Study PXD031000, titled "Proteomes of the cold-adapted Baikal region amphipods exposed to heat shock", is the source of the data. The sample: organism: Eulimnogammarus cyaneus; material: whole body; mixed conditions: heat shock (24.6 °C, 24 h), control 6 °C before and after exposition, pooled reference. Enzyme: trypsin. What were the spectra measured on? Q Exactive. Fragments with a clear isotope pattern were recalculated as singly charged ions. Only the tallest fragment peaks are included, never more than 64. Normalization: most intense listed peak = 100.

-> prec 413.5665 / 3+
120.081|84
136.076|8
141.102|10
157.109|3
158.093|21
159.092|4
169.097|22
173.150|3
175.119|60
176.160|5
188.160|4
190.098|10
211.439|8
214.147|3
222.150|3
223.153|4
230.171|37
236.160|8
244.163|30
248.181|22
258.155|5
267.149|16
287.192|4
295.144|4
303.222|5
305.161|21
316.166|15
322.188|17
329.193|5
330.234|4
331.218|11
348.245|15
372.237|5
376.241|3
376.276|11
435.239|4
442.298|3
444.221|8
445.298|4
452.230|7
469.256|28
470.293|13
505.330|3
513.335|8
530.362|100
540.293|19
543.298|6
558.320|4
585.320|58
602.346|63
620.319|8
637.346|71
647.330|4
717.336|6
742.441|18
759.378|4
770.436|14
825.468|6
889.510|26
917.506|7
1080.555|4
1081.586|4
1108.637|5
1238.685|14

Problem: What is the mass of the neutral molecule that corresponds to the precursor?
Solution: From (m/z − 1.00728) × 3 we get 1237.678 Da.

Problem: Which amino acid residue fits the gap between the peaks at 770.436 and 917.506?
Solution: The observed gap, 147.070, agrees with the residue mass of phenylalanine (F), 147.068.

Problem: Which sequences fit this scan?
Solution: (tmt)-TRDPAFFR
Est. probability: 99%
Next best: none

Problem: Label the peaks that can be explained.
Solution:
120.08 → immonium F
141.10 → int PA-CO
157.11 → y1-H2O
158.09 → y1-NH3
169.10 → int PA
175.12 → y1
230.17 → cleaved tag
244.16 → b2^2+
267.15 → int FF-CO
295.14 → int FF
303.22 → a1
305.16 → y2-NH3
316.17 → int PAF
322.19 → y2
331.22 → b1
452.23 → y3-NH3
469.26 → y3
470.29 → b2-NH3
540.29 → y4
585.32 → b3-NH3
602.35 → b3
620.32 → y5-NH3
637.35 → y5
742.44 → a5
770.44 → b5
889.51 → a6
917.51 → b6
1238.69 → parent

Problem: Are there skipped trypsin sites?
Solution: It contains 1, located after R2.